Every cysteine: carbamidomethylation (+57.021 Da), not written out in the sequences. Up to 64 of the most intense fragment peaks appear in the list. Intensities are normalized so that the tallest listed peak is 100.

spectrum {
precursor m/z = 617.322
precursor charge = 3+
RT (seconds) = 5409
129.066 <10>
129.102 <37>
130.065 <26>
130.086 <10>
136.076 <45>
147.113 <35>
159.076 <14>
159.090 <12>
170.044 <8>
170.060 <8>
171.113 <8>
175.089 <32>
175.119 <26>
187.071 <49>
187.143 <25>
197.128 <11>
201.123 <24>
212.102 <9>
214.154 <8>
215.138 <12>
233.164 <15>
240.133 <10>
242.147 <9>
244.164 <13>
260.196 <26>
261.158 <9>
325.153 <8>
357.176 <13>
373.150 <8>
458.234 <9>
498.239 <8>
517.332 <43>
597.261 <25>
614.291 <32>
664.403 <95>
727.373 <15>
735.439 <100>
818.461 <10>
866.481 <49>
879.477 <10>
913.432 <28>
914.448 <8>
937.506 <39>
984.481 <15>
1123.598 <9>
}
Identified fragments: 147.113 -> y1 +K; 260.196 -> y2 +L; 187.143 -> y3^2+ +L; 517.332 -> y5 +GS; 664.403 -> y6 +F; 735.439 -> y7 +A; 866.481 -> y8 +M; 937.506 -> y9 +A; 242.147 -> b2 +QI; 357.176 -> b3 +D; 614.291 -> b5 +WA; 727.373 -> b6 +L; 913.432 -> b8 +GE; 984.481 -> b9 +A; 129.102 -> y1-H2O; 130.086 -> y1-NH3; 597.261 -> b5-NH3; 214.154 -> a2; 159.076 -> int(GE-CO); 171.113 -> int(LG); 187.071 -> int(GE); 201.123 -> int(SL); 373.150 -> int(DWA); 159.090 -> immonium W
Peptide matches:
  QIDWALGEAMAFGSLLK [99%]
Modified residues: none; Calculated mass: 1848.9444 Da; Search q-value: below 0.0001

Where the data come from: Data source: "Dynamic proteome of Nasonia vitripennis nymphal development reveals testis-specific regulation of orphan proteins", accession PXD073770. Organism(s): Nasonia vitripennis. The proteins had been digested by trypsin. For these measurements the instrument was Q Exactive HF.